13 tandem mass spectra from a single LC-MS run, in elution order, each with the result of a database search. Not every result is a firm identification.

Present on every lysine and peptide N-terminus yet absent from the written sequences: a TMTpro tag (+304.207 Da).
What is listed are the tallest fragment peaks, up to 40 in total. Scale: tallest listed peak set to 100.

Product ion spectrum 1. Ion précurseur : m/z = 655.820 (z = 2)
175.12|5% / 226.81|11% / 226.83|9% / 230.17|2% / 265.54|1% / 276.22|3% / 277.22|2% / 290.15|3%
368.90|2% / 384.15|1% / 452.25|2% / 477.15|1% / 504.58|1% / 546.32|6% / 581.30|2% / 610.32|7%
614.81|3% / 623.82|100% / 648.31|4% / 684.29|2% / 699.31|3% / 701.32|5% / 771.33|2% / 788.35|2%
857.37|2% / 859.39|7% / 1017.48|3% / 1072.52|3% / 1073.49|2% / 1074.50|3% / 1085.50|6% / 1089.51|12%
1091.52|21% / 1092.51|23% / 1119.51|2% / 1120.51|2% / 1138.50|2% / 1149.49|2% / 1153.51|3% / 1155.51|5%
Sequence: M(+15.99)ASPGQEDR [90%]
Matched peaks: y1 at 175.12 | y2 at 290.15 | y6 at 701.32 | y7 at 788.35 | y8 at 859.39 | b1 at 452.25 | b3 at 610.32 | y6-NH3 at 684.29 | y7-NH3 at 771.33 | b3-CH4SO at 546.32 | b8-CH4SO at 1072.52 | prec-CH4SO^2 at 623.82

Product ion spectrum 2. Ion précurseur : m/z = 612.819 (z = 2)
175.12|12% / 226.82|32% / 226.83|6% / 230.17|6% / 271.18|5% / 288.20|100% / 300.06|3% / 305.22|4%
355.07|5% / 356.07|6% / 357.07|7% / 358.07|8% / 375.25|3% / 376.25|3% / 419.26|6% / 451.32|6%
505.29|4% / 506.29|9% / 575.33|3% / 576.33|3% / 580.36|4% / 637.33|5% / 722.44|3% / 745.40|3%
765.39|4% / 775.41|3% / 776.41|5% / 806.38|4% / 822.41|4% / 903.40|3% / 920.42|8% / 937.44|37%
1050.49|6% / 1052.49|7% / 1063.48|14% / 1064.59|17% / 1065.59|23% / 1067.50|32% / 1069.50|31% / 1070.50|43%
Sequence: NSMQGDIR [99%]
Matched peaks: y1 at 175.12 | y2 at 288.20 | y7 at 806.38 | b1 at 419.26 | b2 at 506.29 | b3 at 637.33 | b4 at 765.39 | b5 at 822.41 | b6 at 937.44 | y2-NH3 at 271.18 | b6-NH3 at 920.42 | cleaved tag at 305.22

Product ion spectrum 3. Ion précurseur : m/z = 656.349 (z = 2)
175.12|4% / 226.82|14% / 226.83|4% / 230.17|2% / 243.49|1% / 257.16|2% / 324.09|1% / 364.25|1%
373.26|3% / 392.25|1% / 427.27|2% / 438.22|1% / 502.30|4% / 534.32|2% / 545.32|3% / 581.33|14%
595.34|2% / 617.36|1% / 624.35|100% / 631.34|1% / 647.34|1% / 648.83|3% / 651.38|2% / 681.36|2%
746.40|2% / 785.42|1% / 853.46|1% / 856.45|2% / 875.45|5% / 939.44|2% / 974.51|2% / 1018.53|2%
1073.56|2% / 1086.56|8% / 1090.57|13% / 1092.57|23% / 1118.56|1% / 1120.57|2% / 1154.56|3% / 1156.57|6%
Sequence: SAAM(+15.99)EEVVR [90%]
Matched peaks: y1 at 175.12 | y3 at 373.26 | y4 at 502.30 | y5 at 631.34 | b1 at 392.25 | b3 at 534.32 | b4 at 681.36 | b6 at 939.44 | y2-NH3 at 257.16 | y7-CH4SO at 785.42 | y8-CH4SO at 856.45 | b4-CH4SO at 617.36 | b5-CH4SO at 746.40 | b6-CH4SO at 875.45 | b7-CH4SO at 974.51 | a1 at 364.25 | prec-CH4SO^2 at 624.35 | prec-H2O^2 at 647.34

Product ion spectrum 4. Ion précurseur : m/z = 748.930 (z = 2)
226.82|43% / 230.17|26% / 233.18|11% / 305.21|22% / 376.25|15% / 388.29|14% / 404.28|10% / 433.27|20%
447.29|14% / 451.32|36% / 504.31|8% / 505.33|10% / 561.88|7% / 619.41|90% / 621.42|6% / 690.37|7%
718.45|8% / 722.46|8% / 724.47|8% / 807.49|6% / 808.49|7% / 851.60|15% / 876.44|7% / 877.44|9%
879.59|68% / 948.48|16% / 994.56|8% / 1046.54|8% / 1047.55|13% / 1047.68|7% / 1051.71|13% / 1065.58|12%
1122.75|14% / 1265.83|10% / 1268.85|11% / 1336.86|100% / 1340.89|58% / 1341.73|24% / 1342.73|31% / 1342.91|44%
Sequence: QAGEGEAVK [90%]
Matched peaks: y1 at 451.32 | y3 at 621.42 | y5 at 807.49 | b1 at 433.27 | b2 at 504.31 | b4 at 690.37 | b6 at 876.44 | b8 at 1046.54 | cleaved tag at 305.21 | y5+i at 808.49

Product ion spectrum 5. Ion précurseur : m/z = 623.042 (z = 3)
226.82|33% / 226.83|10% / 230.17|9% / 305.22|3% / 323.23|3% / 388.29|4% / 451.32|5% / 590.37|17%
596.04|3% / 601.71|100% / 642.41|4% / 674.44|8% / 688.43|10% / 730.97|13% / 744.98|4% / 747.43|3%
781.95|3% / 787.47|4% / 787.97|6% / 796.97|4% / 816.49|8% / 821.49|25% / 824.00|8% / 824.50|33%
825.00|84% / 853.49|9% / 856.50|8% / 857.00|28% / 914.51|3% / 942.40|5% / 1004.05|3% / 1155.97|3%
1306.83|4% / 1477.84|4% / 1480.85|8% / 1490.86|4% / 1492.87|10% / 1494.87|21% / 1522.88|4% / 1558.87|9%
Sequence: NTLNKPVIM(+15.99)GR [90%]
Matched peaks: b4 at 747.43 | b5^2 at 590.37 | b7^2 at 688.43 | b8^2 at 744.98 | prec-CH4SO^3 at 601.71 | cleaved tag at 305.22

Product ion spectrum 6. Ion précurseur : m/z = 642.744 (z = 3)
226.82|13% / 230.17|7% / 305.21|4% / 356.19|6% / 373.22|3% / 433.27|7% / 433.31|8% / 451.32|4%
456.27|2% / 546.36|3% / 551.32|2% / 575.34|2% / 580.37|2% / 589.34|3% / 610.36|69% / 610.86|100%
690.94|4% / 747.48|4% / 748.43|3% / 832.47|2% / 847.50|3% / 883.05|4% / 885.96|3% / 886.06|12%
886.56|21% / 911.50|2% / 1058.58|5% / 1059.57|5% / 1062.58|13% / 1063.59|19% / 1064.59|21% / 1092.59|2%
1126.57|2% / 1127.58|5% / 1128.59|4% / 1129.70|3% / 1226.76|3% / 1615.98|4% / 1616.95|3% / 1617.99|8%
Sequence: QIGPTLKEK [90%]
Matched peaks: y1 at 451.32 | y2 at 580.37 | y7^2 at 690.94 | y8^2 at 747.48 | b1 at 433.27 | b2 at 546.36 | y1-H2O at 433.31 | cleaved tag at 305.21

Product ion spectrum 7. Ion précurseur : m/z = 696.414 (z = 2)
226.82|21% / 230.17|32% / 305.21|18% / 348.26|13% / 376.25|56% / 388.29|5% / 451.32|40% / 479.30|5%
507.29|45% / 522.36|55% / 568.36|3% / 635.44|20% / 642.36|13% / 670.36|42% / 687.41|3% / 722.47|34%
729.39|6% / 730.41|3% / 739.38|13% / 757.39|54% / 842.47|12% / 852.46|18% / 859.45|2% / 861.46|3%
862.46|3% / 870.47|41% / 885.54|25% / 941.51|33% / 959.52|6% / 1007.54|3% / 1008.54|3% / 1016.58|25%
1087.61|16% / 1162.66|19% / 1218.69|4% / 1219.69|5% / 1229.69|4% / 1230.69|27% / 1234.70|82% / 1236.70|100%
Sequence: AMYSIAK [99%]
Matched peaks: y1 at 451.32 | y2 at 522.36 | y3 at 635.44 | y4 at 722.47 | y5 at 885.54 | y6 at 1016.58 | b1 at 376.25 | b2 at 507.29 | b3 at 670.36 | b4 at 757.39 | b5 at 870.47 | b6 at 941.51 | b4-H2O at 739.38 | b5-H2O at 852.46 | a1 at 348.26 | a2 at 479.30 | a3 at 642.36 | a4 at 729.39 | a5 at 842.47 | prec-H2O^2 at 687.41 | cleaved tag at 305.21

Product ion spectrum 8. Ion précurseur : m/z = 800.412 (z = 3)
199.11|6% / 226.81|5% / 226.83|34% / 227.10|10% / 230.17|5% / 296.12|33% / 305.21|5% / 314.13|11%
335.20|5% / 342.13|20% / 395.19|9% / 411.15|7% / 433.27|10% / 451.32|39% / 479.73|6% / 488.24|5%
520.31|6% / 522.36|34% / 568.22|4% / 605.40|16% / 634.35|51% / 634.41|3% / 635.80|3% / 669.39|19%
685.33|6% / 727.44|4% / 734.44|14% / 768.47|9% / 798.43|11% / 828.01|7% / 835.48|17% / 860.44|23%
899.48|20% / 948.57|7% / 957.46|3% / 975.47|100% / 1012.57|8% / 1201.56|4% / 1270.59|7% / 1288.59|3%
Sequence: QSNPEDPESVLTEM(+15.99)AK [99%]
Matched peaks: y1 at 451.32 | y2 at 522.36 | y3 at 669.39 | y3^2 at 335.20 | y4 at 798.43 | y5 at 899.48 | y6 at 1012.57 | b1 at 433.27 | b2 at 520.31 | b3 at 634.35 | b5 at 860.44 | b6 at 975.47 | b8 at 1201.56 | b9 at 1288.59 | y3-CH4SO at 605.40 | y4-CH4SO at 734.44 | y5-CH4SO at 835.48 | y6-CH4SO at 948.57 | b6-H2O at 957.46 | b9-H2O at 1270.59 | internal PE-CO at 199.11 | internal PE at 227.10 | internal PES-H2O at 296.12 | internal PES at 314.13 | internal PED at 342.13 | internal PEDPE at 568.22 | cleaved tag at 305.21

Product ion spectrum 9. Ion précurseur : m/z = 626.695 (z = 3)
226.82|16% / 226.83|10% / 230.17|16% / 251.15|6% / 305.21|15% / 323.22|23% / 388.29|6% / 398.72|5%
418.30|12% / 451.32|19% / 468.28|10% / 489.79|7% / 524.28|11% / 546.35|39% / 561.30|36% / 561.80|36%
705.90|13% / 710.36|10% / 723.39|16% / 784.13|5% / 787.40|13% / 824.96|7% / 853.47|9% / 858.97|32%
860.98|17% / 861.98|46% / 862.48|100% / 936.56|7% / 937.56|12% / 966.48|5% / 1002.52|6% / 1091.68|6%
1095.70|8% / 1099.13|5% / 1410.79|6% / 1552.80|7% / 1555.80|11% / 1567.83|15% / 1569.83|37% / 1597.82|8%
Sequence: YFGDGTGVGLRK [90%]
Matched peaks: y1 at 451.32 | y8 at 1091.68 | y8^2 at 546.35 | y11 at 1410.79 | y11^2 at 705.90 | b1 at 468.28 | b4 at 787.40 | cleaved tag at 305.21

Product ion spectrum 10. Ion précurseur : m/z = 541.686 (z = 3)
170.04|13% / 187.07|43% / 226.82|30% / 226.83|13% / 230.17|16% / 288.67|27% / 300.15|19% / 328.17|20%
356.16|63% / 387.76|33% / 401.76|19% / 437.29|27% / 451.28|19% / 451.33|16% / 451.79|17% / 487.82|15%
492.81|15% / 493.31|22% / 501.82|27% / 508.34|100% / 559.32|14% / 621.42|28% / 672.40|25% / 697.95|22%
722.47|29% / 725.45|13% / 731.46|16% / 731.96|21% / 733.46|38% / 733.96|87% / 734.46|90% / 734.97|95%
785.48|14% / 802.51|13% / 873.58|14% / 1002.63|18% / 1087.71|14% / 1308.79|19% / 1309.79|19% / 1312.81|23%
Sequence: RDLIVTIGK [98%]
Matched peaks: y2 at 508.34 | y3 at 621.42 | y4 at 722.47 | b2^2 at 288.67 | b4 at 802.51 | b4^2 at 401.76 | b6 at 1002.63 | b6^2 at 501.82 | b2-NH3 at 559.32 | b3-NH3 at 672.40 | b4-NH3 at 785.48 | b6-H2O^2 at 492.81

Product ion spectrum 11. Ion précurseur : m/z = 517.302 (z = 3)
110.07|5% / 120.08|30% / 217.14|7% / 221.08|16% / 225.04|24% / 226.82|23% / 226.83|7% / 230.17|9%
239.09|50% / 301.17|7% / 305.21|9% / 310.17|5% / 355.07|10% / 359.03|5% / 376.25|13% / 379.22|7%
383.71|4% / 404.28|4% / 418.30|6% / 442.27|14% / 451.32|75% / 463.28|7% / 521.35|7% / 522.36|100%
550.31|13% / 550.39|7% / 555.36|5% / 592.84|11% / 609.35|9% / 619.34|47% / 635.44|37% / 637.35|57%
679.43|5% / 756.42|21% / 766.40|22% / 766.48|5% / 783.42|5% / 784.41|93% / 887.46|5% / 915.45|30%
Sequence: ASSSFMLAK [99%]
Matched peaks: y1 at 451.32 | y2 at 522.36 | y3 at 635.44 | y4 at 766.48 | b1 at 376.25 | b2 at 463.28 | b3 at 550.31 | b4 at 637.35 | b5 at 784.41 | b6 at 915.45 | b4-H2O at 619.34 | b5-H2O at 766.40 | a4 at 609.35 | a5 at 756.42 | a6 at 887.46 | imm(F) at 120.08 | cleaved tag at 305.21

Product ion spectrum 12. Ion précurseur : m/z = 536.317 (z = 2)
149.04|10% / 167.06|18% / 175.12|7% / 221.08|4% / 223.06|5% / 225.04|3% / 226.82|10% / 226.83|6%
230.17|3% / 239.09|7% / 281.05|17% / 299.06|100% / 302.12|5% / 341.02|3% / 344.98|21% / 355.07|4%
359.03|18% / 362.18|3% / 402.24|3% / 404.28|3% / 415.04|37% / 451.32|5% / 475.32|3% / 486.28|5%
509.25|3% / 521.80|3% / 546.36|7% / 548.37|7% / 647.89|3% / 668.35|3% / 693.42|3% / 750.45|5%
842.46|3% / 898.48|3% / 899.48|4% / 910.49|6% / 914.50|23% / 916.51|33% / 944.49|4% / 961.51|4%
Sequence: VAAFGFR [90%]
Matched peaks: y1 at 175.12 | y6 at 668.35 | b1 at 404.28 | b2 at 475.32 | b3 at 546.36 | b4 at 693.42 | b5 at 750.45 | y3-NH3 at 362.18 | y4-NH3 at 509.25

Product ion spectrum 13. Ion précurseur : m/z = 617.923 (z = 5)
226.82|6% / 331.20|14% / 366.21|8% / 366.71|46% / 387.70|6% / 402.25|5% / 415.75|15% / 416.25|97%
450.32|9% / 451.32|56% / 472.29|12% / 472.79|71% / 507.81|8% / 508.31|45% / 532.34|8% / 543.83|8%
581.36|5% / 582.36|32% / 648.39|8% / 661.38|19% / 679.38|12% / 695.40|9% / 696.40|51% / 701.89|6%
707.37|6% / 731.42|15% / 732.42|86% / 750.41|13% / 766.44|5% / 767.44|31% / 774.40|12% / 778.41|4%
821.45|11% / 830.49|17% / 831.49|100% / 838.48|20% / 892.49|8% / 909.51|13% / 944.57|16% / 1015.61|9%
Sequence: TLEWATSSPPPFYNFAVVPHVHER [60%]
Matched peaks: y6 at 774.40 | y6^2 at 387.70 | b3 at 648.39
Likely interfering peptide: NIEAVLAAANMK/3 at m/z 618.37, with y1 at 451.32 | b2 at 532.34 | y2 at 582.36 | b3 at 661.38 | y3 at 696.40 | b4 at 732.42 | y4 at 767.44 | b5 at 831.49 | y5 at 838.48 | y6 at 909.51 | b6 at 944.57 | b7 at 1015.61

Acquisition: The proteins had been digested by trypsin. Acquisition instrument: Orbitrap Fusion Lumos.